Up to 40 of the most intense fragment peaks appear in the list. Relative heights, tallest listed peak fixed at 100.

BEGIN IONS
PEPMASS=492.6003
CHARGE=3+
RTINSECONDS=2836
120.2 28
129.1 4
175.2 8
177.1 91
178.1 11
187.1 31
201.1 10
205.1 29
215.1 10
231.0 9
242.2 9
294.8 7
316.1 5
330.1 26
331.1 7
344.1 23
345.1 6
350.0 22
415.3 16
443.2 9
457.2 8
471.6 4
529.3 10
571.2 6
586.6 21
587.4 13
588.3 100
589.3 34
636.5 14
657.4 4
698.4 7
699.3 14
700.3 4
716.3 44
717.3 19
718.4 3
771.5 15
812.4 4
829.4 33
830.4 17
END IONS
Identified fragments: 175.2 y1, 588.3 y5, 294.8 y5++, 716.3 y6, 829.4 y7, 415.3 y7++, 471.6 y8++, 529.3 y9++, 586.6 y10++, 636.5 y11++, 205.1 b2, 571.2 y5-NH3, 698.4 y6-H2O, 699.3 y6-NH3, 812.4 y7-NH3, 187.1 b2-H2O, 177.1 a2, 120.2 F immonium, 589.3 y5 isotope, 700.3 y6-NH3 isotope, 717.3 y6 isotope, 830.4 y7 isotope
Possible peptides:
1. GFVDDIIQPSKTR - 99%
PTMs: none
Molecular formula: C65H106N18O21
Precursor error: +0.7 ppm
Bonds covered: 8 of 12
Observed mass: 1474.779 Da
Order not shown by the fragments: G1-F2, P9-T12

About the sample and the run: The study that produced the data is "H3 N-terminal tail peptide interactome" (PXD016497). Origin (species): Xenopus laevis. Recorded for this sample: material: egg extract; extract: biotinylated H3.3 N-terminal tail peptide pull-down, streptavidin beads. The proteins were cleaved with trypsin. Mass spectrometer Orbitrap Fusion, fragmentation HCD. Fragment tolerance: 0.5 m/z.